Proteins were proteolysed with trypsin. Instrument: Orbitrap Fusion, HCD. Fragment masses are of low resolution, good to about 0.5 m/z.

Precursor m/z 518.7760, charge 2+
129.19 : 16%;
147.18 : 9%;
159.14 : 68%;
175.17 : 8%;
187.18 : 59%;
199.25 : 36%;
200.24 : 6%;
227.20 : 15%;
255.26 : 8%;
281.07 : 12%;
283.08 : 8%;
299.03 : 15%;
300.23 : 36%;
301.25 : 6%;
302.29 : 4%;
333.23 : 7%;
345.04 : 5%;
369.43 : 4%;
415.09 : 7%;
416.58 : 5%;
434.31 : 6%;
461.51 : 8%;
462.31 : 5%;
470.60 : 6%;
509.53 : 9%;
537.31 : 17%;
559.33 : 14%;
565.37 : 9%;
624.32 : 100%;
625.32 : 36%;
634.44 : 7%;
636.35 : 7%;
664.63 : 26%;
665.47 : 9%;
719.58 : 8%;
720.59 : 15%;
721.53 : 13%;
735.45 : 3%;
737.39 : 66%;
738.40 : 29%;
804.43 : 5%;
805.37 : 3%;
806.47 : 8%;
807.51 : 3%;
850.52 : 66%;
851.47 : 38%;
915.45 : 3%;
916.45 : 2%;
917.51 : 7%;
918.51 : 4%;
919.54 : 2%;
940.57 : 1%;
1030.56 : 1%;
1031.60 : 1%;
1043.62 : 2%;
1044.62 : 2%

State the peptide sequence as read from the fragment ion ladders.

Taking the precursor at m/z 518.7760 with its charge of 2+, we get a neutral mass of 1035.537 Da.

Here is the y series, read from the C-terminus and starting from water plus a proton (19.018):
y1 175.17: +156.15 = R
y3 333.23: +158.06 = a gap that could be A + S, or G + T
y4 434.31: +101.08 = T
y5 537.31: +103.00 = C
y6 624.32: +87.01 = S
y7 737.39: +113.07 = L/I
y8 850.52: +113.13 = L/I
From the end of the y ladder to the whole peptide (MH+): 186.02 = a gap that could be W, or A + D, or E + G, or S + V

Here is the b series, read from the N-terminus and starting from a proton (1.007):
b(n) 187.18: +186.17 = a gap that could be W, or A + D, or E + G, or S + V
b(n) 300.23: +113.05 = L/I

Partial sequence: <186.17>LLSCT<158.06>R. Each L may be isoleucine.

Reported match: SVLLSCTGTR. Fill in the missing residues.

The gap of 186.17 is SV, calculated 186.100.
The gap of 158.06 is GT, calculated 158.069.
Total: 1035.538 Da calculated, 1035.537 Da from the precursor.

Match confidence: 99%
Fragment assignments:
159.14 a2
175.17 y1
187.18 b2
300.23 b3
333.23 y3
369.43 y7++
434.31 y4
537.31 y5
624.32 y6
625.32 y6 iso1
737.39 y7
738.40 y7 iso1
850.52 y8
851.47 y8 iso1